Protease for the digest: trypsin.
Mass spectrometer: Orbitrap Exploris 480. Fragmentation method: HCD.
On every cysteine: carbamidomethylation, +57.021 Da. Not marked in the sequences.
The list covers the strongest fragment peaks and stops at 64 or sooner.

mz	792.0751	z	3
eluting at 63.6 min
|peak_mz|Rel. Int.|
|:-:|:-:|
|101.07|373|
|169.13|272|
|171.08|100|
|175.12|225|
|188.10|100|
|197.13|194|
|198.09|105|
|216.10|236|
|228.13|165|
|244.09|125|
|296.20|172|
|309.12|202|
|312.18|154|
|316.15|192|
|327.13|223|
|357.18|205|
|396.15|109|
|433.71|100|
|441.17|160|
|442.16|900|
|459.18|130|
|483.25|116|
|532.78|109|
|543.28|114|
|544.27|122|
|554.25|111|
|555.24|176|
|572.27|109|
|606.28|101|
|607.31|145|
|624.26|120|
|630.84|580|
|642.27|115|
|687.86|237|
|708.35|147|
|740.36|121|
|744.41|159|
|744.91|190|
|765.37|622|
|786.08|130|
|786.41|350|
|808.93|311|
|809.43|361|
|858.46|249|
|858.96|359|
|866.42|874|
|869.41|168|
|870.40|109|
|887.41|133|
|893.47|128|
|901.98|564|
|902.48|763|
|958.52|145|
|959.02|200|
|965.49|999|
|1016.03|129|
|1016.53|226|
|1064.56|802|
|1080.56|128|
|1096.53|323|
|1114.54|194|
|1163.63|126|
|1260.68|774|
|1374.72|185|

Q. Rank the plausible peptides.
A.
1. QSQDLSVELNPVVVTGTGTHHR (confidence 99%)

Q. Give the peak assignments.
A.
| m/z | ion |
|---|---|
| 101.07 | a1 |
| 169.13 | PV-CO internal |
| 175.12 | y1 |
| 188.10 | a2 |
| 197.13 | PV internal |
| 198.09 | b2-H2O |
| 216.10 | b2 |
| 228.13 | LN internal |
| 244.09 | QD internal |
| 296.20 | PVV internal |
| 312.18 | y2 |
| 316.15 | DLS internal |
| 327.13 | b3-NH3 |
| 357.18 | QDL internal |
| 433.71 | y8^2+ |
| 441.17 | b4-H2O |
| 442.16 | b4-NH3 |
| 459.18 | b4 |
| 483.25 | y9^2+ |
| 532.78 | y10^2+ |
| 544.27 | a5 |
| 554.25 | b5-H2O |
| 555.24 | b5-NH3 |
| 572.27 | b5 |
| 607.31 | y5 |
| 630.84 | y12^2+ |
| 642.27 | b6-NH3 |
| 687.86 | y13^2+ |
| 708.35 | y6 |
| 740.36 | b7-H2O |
| 744.41 | y14^2+ |
| 744.91 | y14^2+ iso1 |
| 765.37 | y7 |
| 786.08 | prec-H2O^3+ |
| 786.41 | prec-NH3^3+ |
| 808.93 | y15^2+ |
| 809.43 | y15^2+ iso1 |
| 858.46 | y16^2+ |
| 858.96 | y16^2+ iso1 |
| 866.42 | y8 |
| 869.41 | b8-H2O |
| 887.41 | b8 |
| 893.47 | y17-NH3^2+ |
| 901.98 | y17^2+ |
| 902.48 | y17^2+ iso1 |
| 958.52 | y18^2+ |
| 959.02 | y18^2+ iso1 |
| 965.49 | y9 |
| 1016.03 | y19^2+ |
| 1016.53 | y19^2+ iso1 |
| 1064.56 | y10 |
| 1096.53 | b10-H2O |
| 1114.54 | b10 |
| 1163.63 | y11 |
| 1260.68 | y12 |
| 1374.72 | y13 |